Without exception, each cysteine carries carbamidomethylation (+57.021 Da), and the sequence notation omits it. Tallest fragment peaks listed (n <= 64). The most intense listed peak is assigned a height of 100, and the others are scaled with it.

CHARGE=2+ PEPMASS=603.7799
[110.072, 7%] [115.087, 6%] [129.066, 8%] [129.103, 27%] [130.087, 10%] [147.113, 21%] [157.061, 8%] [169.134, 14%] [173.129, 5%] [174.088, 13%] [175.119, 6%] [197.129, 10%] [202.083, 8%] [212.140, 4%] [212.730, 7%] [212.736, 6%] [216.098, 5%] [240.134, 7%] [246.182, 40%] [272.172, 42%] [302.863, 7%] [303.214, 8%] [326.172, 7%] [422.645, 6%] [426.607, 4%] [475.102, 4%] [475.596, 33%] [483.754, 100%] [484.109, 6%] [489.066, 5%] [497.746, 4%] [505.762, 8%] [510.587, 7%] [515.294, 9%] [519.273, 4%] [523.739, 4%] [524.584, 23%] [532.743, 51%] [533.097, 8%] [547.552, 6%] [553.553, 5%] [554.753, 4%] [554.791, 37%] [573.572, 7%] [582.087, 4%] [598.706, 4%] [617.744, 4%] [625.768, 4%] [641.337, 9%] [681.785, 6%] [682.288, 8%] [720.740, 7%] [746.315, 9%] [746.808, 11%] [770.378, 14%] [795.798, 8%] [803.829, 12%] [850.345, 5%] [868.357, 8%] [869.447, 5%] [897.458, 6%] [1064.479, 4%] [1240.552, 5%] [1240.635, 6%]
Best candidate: AAPVEGS[Phospho]PDRK
Conf.: 99%
Elemental formula: C47H80N15O20P; Calculated monoisotopic mass: 1205.5442 Da; Bond coverage: 7 of 10; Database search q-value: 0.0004; Source protein: Rab11 family-interacting protein 5 (RAB11FIP5, Q9BXF6); Protein positions: 532-542; Observed mass: 1205.545 Da; Cleavage: one end was not made by the enzyme
Marked peaks: 147.113 is y1+; 303.214 is y2+; 515.294 is y4+; 682.288 is y5+; 868.357 is y7+; 1064.479 is y9+; 532.743 is y9++; 240.134 is b3+; 129.103 is y1-H2O+; 130.087 is y1-NH3+; 641.337 is y6-H3PO4+; 770.378 is y7-H3PO4+; 850.345 is y7-H2O+; 869.447 is y8-H3PO4+; 483.754 is y9-H3PO4++; 523.739 is y9-H2O++; 519.273 is y10-H3PO4++; 115.087 is a2+; 212.140 is a3+; 554.791 is p-H3PO4++; 169.134 is int PV-CO; 197.129 is int PV; 326.172 is int PVE

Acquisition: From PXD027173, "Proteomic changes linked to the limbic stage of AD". The origin of the sample is Homo sapiens. Experimental condition: material: brain tissue, entorhinal cortex; clinical group: Alzheimer's disease (Braak stage III-IV); extract: Fe(III)-IMAC phosphopeptide enrichment. Cleaved with trypsin. The mass spectrometer used was Q Exactive HF, with HCD as the fragmentation method.